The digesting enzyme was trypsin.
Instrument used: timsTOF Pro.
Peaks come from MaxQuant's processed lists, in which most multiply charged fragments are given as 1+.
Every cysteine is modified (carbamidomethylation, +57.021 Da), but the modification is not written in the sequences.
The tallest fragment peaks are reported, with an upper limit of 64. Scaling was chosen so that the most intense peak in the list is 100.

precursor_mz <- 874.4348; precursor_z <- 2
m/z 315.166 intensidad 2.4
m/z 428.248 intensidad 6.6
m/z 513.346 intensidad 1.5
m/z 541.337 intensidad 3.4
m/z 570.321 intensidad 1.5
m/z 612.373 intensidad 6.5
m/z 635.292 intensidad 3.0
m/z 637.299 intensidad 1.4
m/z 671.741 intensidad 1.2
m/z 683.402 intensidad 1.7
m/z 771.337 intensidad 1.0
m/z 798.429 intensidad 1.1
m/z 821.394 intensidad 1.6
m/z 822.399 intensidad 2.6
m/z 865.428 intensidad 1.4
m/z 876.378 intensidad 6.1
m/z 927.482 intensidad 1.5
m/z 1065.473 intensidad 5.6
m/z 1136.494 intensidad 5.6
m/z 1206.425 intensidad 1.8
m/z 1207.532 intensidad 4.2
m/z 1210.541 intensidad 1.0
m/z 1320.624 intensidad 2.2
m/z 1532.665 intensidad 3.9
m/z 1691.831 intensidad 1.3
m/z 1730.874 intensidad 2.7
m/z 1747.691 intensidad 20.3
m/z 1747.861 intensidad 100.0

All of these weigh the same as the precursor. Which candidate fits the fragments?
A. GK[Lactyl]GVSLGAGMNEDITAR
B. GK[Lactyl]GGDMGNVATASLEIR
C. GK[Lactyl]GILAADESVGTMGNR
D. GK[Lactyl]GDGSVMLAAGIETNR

Answer: C

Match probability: 90%
Annotation:
p+: 1747.861
b4+: 428.248
b6+: 612.373
y10+: 1065.473
y11+: 1136.494
y12+: 1207.532
b5+: 541.337
y6+: 635.292
b3+: 315.166
y13+: 1320.624
b7+: 683.402
y8+: 821.394
b9+: 927.482
p-H2O++: 865.428
b8+: 798.429